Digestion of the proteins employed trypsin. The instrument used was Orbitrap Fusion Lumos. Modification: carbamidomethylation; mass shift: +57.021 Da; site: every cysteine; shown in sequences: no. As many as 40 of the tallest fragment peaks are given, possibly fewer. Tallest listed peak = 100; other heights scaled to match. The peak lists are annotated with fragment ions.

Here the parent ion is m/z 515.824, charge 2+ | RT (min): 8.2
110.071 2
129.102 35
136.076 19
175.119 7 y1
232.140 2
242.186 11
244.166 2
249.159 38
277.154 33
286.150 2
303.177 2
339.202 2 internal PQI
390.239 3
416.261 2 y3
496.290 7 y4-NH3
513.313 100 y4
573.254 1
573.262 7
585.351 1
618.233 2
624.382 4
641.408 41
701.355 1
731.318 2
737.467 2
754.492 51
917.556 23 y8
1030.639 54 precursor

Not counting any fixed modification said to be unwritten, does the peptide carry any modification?
Modifications to report: none.

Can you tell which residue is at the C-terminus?
R (arginine).

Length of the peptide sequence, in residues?
It contains 9 residues.

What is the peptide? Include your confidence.
LPLPPPQIR - fairly high, 90%
Another precursor seems to contribute: HSDMFLLKPEDGR (3+), giving 232.14 = y2 | 573.26 = y5 | 618.23 = b5 | 701.36 = y6 | 731.32 = b6